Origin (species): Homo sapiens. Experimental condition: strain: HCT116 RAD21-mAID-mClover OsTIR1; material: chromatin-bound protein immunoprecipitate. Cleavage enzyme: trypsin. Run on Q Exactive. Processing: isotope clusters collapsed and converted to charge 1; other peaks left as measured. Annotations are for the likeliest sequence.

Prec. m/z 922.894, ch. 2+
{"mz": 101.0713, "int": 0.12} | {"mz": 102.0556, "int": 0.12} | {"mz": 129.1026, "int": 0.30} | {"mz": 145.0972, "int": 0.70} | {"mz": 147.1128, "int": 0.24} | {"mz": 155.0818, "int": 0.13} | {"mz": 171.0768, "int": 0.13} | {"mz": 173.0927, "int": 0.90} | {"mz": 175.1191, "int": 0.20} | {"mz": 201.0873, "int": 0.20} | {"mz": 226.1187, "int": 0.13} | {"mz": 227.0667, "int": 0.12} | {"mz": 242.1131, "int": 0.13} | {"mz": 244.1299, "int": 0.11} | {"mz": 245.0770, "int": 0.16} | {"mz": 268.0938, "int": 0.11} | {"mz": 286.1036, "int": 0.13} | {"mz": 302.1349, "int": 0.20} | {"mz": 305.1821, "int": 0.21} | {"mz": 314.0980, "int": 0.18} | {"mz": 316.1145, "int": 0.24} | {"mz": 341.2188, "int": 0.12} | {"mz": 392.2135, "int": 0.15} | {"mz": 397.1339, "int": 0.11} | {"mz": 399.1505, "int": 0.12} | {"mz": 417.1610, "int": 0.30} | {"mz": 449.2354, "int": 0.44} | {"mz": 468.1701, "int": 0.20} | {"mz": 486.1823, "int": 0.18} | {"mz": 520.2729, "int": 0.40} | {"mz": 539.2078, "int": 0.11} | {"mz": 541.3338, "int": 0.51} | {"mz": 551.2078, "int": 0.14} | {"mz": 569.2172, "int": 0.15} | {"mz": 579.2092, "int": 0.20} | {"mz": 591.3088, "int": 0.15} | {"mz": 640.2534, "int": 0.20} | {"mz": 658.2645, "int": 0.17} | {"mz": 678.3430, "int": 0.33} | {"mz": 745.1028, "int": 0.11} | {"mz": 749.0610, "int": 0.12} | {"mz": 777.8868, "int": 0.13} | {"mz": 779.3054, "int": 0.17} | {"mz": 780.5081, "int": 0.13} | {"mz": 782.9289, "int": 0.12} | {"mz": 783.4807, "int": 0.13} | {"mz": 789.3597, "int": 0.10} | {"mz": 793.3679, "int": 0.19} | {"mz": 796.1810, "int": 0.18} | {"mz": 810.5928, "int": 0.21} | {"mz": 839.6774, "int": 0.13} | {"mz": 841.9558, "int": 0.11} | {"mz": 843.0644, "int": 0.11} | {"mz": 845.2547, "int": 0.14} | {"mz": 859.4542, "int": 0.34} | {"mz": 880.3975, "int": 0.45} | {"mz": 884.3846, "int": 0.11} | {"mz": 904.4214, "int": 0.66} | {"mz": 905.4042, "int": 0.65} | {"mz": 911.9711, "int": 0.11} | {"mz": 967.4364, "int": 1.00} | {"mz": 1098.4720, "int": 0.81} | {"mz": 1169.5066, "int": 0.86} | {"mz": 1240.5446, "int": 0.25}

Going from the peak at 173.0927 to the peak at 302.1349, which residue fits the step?
The spacing comes out at 129.0422. That corresponds to glutamate (E), residue mass 129.0426.

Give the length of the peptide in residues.
Residue count: 20.

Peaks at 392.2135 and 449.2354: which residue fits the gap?
The gap amounts to 57.0219; the matching residue is glycine (G) at residue mass 57.0215.

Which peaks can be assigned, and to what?
m/z 102.0556: imm. E
m/z 129.1026: y1-H2O
m/z 145.0972: a2
m/z 147.1128: y1
m/z 155.0818: b2-H2O
m/z 173.0927: b2
m/z 201.0873: internal-AE
m/z 226.1187: internal-TAA-H2O
m/z 227.0667: internal-ED-H2O
m/z 244.1299: internal-TAA
m/z 245.0770: internal-ED
m/z 302.1349: b3
m/z 305.1821: y3
m/z 316.1145: internal-AED
m/z 392.2135: y4
m/z 399.1505: b4-H2O
m/z 417.1610: b4
m/z 449.2354: y5
m/z 486.1823: b5-H2O
m/z 520.2729: y6
m/z 591.3088: y7
m/z 658.2645: b7-H2O
m/z 678.3430: y8
m/z 793.3679: y9
m/z 880.3975: y10
m/z 967.4364: y11
m/z 1098.4720: y12
m/z 1169.5066: y13
m/z 1240.5446: y14

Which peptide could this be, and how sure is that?
TAEDSTAAMSSDSAAGSSAK
Conf.: confident